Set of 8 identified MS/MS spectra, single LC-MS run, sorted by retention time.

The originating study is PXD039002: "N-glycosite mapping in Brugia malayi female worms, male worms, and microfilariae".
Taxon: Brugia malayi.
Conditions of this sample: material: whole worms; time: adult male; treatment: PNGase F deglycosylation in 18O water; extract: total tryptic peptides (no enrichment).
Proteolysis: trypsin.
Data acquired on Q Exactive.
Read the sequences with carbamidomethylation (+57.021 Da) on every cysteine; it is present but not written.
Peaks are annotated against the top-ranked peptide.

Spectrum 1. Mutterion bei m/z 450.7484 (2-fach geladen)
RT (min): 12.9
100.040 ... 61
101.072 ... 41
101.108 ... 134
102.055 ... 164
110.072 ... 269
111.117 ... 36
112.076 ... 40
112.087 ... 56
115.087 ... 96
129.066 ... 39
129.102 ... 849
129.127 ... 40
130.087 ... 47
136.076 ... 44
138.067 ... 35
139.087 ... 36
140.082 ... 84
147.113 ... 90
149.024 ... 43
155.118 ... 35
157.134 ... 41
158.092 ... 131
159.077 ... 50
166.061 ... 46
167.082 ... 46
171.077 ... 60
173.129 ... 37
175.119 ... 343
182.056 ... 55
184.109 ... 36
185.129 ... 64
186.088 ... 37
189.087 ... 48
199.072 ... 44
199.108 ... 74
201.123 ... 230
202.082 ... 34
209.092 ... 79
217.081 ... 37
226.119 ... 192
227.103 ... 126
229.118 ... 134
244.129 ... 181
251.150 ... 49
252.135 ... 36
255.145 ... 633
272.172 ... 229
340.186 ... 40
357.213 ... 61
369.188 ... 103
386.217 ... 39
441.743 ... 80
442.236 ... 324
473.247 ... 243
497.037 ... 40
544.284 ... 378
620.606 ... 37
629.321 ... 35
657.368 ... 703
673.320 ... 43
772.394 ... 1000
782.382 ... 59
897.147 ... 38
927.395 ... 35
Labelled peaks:
  101.11 a1
  112.09 R-NH3 immonium
  157.13 internal LA-CO
  158.09 y1-NH3
  159.08 internal AS
  175.12 y1
  185.13 internal LA
  201.12 internal DL-CO
  202.08 internal SN
  226.12 b2-H2O
  227.10 b2-NH3
  229.12 internal DL
  244.13 b2
  255.15 y2-NH3
  272.17 y2
  340.19 b3-NH3
  357.21 b3
  369.19 y3-NH3
  386.22 y3
  441.74 precursor-H2O++
  442.24 precursor-NH3++
  473.25 y4
  544.28 y5
  629.32 b6
  657.37 y6
  772.39 y7
Match: KDLASNPR [very strong, 99%]
Mods: none; Monoisotopic mass: 899.4825 Da; Precursor mass error: -0.3 ppm; Matched intensity: 65%; Backbone bonds with an ion: 7 of 7; Residues whose order the peaks leave open: none

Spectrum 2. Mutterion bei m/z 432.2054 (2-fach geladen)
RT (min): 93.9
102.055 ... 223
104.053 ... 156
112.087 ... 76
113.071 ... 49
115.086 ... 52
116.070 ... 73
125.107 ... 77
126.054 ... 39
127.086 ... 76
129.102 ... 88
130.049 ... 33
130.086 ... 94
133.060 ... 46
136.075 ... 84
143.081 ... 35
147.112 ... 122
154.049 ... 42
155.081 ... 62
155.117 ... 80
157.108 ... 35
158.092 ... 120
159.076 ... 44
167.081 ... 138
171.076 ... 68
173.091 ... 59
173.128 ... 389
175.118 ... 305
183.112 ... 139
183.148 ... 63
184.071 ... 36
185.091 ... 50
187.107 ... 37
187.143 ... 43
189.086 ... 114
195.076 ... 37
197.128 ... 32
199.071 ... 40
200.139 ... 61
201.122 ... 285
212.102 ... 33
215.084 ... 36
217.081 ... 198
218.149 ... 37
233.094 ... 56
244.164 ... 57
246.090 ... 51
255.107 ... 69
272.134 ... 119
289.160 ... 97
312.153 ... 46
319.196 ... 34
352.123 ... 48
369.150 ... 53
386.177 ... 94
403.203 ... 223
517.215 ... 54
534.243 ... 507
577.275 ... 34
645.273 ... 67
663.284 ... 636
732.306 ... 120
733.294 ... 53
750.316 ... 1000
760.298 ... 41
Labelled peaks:
  102.06 E immonium
  104.05 M immonium
  112.09 R-NH3 immonium
  157.11 y1-H2O
  158.09 y1-NH3
  173.13 a2
  175.12 y1
  183.11 b2-H2O
  189.09 internal SE-CO
  199.07 internal SE-H2O
  201.12 b2
  217.08 internal SE
  246.09 internal MN
  272.13 y2-NH3
  289.16 y2
  312.15 b3-H2O
  386.18 y3-NH3
  403.20 y3
  517.22 y4-NH3
  534.24 y4
  645.27 y5-H2O
  663.28 y5
  732.31 y6-H2O
  733.29 y6-NH3
  750.32 y6
Match: LSEMNNR [very strong, 99%]
Mods: none; Monoisotopic mass: 862.3967 Da; Precursor mass error: -0.5 ppm; Matched intensity: 70%; Backbone bonds with an ion: 6 of 6; Residues whose order the peaks leave open: none

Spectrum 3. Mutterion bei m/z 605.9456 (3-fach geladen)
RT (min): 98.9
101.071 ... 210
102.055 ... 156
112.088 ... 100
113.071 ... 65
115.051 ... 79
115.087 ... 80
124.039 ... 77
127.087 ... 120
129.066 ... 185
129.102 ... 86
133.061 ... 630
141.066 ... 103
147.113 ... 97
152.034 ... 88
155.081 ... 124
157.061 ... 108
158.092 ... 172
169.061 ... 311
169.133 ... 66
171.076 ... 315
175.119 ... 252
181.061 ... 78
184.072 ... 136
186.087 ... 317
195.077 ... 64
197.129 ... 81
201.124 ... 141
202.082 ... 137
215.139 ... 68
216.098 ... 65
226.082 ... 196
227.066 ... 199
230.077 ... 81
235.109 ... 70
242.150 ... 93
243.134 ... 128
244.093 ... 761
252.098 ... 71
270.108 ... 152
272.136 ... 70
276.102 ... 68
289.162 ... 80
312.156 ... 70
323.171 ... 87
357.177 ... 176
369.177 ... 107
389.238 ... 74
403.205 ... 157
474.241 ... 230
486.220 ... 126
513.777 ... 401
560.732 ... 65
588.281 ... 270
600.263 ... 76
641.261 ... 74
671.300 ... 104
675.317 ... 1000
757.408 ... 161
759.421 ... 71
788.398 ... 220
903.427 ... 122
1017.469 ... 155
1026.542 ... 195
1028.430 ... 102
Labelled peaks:
  101.07 Q immonium
  102.06 E immonium
  112.09 R-NH3 immonium
  158.09 y1-NH3
  175.12 y1
  184.07 internal SN-H2O
  186.09 internal NA
  201.12 internal LS
  202.08 internal SN
  215.14 internal LE-CO
  216.10 a2
  226.08 b2-H2O
  227.07 b2-NH3
  230.08 internal ND
  242.15 internal QL
  243.13 internal LE
  244.09 b2
  272.14 y2-NH3
  289.16 y2
  357.18 b3
  403.21 y3
  474.24 y4
  486.22 b4
  588.28 y5
  600.26 b5
  671.30 b6
  675.32 y6
  788.40 y7
  903.43 y8
  1017.47 y9
  1028.43 b9
Match: DQLENAQNDLSNANNR [very strong, 99%]
Mods: none; Monoisotopic mass: 1814.8143 Da; Precursor mass error: +0.4 ppm; Matched intensity: 58%; Backbone bonds with an ion: 14 of 15; Residues whose order the peaks leave open: D1-Q2

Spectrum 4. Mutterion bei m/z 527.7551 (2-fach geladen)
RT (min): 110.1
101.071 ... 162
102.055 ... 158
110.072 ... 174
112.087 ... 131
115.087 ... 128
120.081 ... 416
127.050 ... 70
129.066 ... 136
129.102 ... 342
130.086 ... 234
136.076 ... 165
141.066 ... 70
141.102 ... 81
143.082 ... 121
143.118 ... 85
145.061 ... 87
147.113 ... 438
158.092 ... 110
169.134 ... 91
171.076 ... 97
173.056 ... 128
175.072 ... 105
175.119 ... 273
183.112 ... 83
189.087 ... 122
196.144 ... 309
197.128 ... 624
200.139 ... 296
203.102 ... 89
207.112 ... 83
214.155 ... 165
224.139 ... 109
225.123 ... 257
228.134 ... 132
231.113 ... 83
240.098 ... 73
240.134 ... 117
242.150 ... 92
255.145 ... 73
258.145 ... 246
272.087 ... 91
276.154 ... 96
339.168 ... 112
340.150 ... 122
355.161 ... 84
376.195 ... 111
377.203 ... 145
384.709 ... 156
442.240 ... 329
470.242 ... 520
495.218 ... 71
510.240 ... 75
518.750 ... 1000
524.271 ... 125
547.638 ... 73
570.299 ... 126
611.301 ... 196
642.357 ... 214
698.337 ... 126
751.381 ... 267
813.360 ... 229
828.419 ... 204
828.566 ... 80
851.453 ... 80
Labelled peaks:
  101.07 a1
  102.06 E immonium
  120.08 F immonium
  129.10 y1-H2O
  130.09 y1-NH3
  147.11 y1
  214.16 a2
  224.14 b2-H2O
  225.12 b2-NH3
  242.15 b2
  258.15 y2-H2O
  276.15 y2
  339.17 b3-H2O
  340.15 b3-NH3
  377.20 y3
  518.75 precursor-H2O++
  524.27 y4
  611.30 y5
  698.34 y6
  813.36 y7
Match: QLDSSFTEK [very strong, 99%]
Mods: none; Monoisotopic mass: 1053.4979 Da; Precursor mass error: -2.1 ppm; Matched intensity: 42%; Backbone bonds with an ion: 7 of 8; Residues whose order the peaks leave open: Q1-L2

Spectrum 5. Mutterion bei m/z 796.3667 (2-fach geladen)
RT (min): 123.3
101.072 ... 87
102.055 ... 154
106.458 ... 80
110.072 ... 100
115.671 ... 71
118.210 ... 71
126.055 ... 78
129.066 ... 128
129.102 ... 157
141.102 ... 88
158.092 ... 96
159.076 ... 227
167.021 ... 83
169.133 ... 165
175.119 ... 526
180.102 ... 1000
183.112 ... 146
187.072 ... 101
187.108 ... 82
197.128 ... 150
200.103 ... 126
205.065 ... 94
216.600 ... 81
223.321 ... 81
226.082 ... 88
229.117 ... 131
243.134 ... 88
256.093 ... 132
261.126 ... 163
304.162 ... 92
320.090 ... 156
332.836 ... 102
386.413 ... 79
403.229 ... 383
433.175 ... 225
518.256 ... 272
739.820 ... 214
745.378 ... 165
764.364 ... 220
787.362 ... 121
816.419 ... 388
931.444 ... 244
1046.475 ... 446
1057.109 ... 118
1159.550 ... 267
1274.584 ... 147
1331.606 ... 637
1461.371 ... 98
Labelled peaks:
  101.07 Q immonium
  102.06 E immonium
  158.09 y1-NH3
  159.08 internal DA-CO
  175.12 y1
  187.07 internal DA
  197.13 b2-CH4SO
  200.10 internal AQ
  205.07 internal M[+15.9949]G
  229.12 internal DL
  261.13 b2
  304.16 y2
  320.09 internal M[+15.9949]GD
  403.23 y3
  433.18 b4
  518.26 y4
  739.82 y13++
  745.38 y6
  764.36 precursor-CH4SO++
  787.36 precursor-H2O++
  816.42 y7
  931.44 y8
  1046.48 y9
  1159.55 y10
  1274.58 y11
  1331.61 y12
Match: LM[+15.9949]GDLDDAQVDVER [very strong, 99%]
Mods: oxidation on M2; Monoisotopic mass: 1590.7196 Da; Precursor mass error: -0.4 ppm; Matched intensity: 65%; Backbone bonds with an ion: 12 of 13; Residues whose order the peaks leave open: Q9-V10

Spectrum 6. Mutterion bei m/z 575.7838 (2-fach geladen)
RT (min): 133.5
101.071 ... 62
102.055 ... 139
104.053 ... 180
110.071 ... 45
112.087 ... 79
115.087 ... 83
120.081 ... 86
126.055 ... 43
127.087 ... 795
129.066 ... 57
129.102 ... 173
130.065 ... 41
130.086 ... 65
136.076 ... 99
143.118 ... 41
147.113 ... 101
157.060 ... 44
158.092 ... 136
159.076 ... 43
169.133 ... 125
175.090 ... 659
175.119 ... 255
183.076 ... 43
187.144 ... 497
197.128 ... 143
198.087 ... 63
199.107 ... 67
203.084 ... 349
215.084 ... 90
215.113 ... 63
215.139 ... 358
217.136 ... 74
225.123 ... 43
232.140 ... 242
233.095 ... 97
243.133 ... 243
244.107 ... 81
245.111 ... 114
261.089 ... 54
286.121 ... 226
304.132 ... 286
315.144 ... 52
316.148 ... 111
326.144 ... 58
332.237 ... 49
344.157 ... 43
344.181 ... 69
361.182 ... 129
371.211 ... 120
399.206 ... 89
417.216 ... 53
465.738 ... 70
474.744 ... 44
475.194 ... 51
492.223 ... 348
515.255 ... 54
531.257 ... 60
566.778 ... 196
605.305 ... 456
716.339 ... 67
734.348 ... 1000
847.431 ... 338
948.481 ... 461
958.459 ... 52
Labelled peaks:
  102.06 E immonium
  104.05 M immonium
  112.09 R-NH3 immonium
  158.09 y1-NH3
  175.09 a2
  175.12 y1
  187.14 internal TI-CO
  197.13 internal TI-H2O
  203.08 b2
  215.08 internal MT-H2O
  215.11 y2-NH3
  215.14 internal TI
  225.12 internal IE-H2O
  232.14 y2
  233.10 internal MT
  243.13 internal IE
  261.09 internal ME
  286.12 b3-H2O
  304.13 b3
  344.16 y3-NH3
  344.18 internal TIE
  361.18 y3
  399.21 b4-H2O
  417.22 b4
  465.74 y8-H2O++
  474.74 y8++
  475.19 y4-NH3
  492.22 y4
  531.26 y9-H2O++
  566.78 precursor-H2O++
  605.31 y5
  716.34 y6-H2O
  734.35 y6
  847.43 y7
  948.48 y8
Match: AMTIEIMEGR [very strong, 99%]
Mods: none; Monoisotopic mass: 1149.5522 Da; Precursor mass error: +0.7 ppm; Matched intensity: 73%; Backbone bonds with an ion: 8 of 9; Residues whose order the peaks leave open: A1-M2

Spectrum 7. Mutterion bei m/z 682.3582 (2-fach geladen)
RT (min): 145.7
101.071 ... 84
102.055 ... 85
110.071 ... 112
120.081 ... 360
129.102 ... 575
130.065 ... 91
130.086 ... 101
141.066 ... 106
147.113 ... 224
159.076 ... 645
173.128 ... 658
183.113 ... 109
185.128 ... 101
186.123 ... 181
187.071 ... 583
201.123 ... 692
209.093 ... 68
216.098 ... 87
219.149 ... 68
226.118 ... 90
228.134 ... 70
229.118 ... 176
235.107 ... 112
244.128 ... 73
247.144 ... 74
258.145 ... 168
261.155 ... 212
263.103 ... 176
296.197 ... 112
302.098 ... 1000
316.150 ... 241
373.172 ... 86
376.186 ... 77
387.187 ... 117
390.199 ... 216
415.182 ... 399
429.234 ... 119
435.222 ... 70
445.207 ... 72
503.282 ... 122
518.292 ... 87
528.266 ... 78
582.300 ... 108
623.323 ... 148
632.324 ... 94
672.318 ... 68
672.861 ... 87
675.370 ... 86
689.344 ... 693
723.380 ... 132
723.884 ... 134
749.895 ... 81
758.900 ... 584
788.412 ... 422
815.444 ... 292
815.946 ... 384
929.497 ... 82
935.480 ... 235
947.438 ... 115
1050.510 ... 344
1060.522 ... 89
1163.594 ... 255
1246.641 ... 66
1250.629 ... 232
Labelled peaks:
  102.06 E immonium
  120.08 F immonium
  129.10 y1-H2O
  130.09 y1-NH3
  147.11 y1
  159.08 internal GE-CO
  173.13 a2
  183.11 b2-H2O
  187.07 internal GE
  201.12 b2
  219.15 internal FV-CO
  228.13 internal LN
  229.12 internal LD
  235.11 internal DF-CO
  247.14 internal FV
  258.15 y2-H2O
  263.10 internal DF
  296.20 b3-H2O
  316.15 internal SLD
  373.17 y3-NH3
  376.19 internal LDF
  390.20 y3
  429.23 b4
  503.28 y4
  582.30 y10++
  632.32 y5
  672.32 y6-NH3
  675.37 b6
  689.34 y6
  788.41 y7
  935.48 y8
  1050.51 y9
  1163.59 y10
  1250.63 y11
Match: ISLDFVGELNEK [very strong, 99%]
Mods: none; Monoisotopic mass: 1362.7031 Da; Precursor mass error: -0.9 ppm; Matched intensity: 62%; Backbone bonds with an ion: 10 of 11; Residues whose order the peaks leave open: N10-E11

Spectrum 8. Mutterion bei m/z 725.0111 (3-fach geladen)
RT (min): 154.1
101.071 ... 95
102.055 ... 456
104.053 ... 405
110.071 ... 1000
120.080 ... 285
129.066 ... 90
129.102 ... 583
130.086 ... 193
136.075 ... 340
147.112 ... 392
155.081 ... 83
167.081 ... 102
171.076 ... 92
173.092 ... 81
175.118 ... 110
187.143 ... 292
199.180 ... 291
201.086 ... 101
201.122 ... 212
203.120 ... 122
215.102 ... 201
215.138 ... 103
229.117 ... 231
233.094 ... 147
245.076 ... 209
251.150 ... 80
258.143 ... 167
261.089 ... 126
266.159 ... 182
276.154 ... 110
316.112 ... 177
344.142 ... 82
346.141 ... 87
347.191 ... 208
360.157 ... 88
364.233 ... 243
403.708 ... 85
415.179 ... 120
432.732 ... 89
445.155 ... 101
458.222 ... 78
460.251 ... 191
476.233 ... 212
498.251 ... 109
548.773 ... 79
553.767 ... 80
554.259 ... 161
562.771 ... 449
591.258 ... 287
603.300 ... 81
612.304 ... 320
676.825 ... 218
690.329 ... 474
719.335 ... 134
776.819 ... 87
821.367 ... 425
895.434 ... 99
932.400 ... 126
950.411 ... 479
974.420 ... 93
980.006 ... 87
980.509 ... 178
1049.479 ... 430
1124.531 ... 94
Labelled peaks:
  102.06 E immonium
  104.05 M immonium
  110.07 H immonium
  129.10 y1-H2O
  130.09 y1-NH3
  147.11 y1
  173.09 internal EA-CO
  199.18 a2
  201.09 internal EA
  201.12 internal EV-CO
  215.10 internal VD
  229.12 internal EV
  233.09 internal ME-CO
  245.08 internal DE
  251.15 internal LH
  258.14 y2-H2O
  261.09 internal ME
  266.16 internal HK
  276.15 y2
  316.11 internal DEA
  344.14 internal VDE
  346.14 internal MVD
  347.19 y3
  360.16 internal MEV
  364.23 b3
  415.18 internal VDEA
  432.73 b7++
  445.16 internal DEAE
  458.22 y4-H2O
  476.23 y4
  498.25 b8++
  553.77 b9-H2O++
  554.26 b9-NH3++
  562.77 b9++
  591.26 y5
  603.30 b10-H2O++
  612.30 b10++
  676.83 b11++
  690.33 y6
  719.34 precursor-NH3+++
  776.82 y13++
  821.37 y7
  932.40 y8-H2O
  950.41 y8
  1049.48 y9
  1124.53 b9
Match: LLHKEENMEVEMVDEAEK [very strong, 99%]
Mods: none; Monoisotopic mass: 2172.0079 Da; Precursor mass error: +1.7 ppm; Matched intensity: 81%; Backbone bonds with an ion: 13 of 17; Residues whose order the peaks leave open: L1-H3, K4-E5, E6-N7